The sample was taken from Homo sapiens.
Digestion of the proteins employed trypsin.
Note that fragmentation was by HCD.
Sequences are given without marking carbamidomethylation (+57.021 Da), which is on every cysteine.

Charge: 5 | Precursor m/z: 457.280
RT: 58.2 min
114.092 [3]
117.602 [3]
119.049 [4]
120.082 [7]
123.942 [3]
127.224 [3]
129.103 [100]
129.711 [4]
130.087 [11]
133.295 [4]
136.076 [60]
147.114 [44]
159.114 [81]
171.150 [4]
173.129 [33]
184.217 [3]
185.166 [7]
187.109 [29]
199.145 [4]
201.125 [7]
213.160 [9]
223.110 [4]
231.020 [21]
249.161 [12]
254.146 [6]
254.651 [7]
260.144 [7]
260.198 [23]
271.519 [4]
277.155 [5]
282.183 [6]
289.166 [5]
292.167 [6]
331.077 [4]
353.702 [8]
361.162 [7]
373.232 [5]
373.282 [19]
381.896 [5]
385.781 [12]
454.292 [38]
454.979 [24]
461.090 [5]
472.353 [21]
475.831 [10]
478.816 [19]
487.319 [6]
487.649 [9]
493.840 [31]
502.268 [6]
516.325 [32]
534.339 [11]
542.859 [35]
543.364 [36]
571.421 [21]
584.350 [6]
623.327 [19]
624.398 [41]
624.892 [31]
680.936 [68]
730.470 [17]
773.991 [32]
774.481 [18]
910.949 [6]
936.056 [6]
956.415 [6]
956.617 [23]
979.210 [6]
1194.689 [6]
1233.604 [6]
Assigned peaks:
147.114: y1
260.198: y2
373.282: y3
472.353: y4
571.421: y5
385.781: y7(2+)
956.617: y9
478.816: y9(2+)
542.859: y10(2+)
624.398: y11(2+)
680.936: y12(2+)
454.292: y12(3+)
730.470: y13(2+)
487.319: y13(3+)
773.991: y14(2+)
516.325: y14(3+)
260.144: b2
373.232: b3
623.327: b5
129.103: y1-H2O
130.087: y1-NH3
534.339: y10-NH3(2+)
159.114: int SV-CO
171.150: int VV-CO
173.129: int SL-CO
185.166: int VL-CO
187.109: int SV
199.145: int VV
201.125: int SL
213.160: int VL
249.161: int LY-CO
277.155: int LY
292.167: int YK
136.076: Y immonium
487.649: y13(3+)+i
543.364: y10(2+)+i
Best hit: MKLYSLSVLYKGEAKVVLLK
Reliability: 0.99
Formula: C108H184N24O27S
Monoisotopic mass: 2281.3483 Da
Matched intensity: 76%
Bonds covered: 15 of 19
From protein: Synaptobrevin homolog YKT6 (YKT6, O15498)
Taxon: Homo sapiens
Order taken from the database: M1-K2, Y4-S5, G12-E13, A14-K15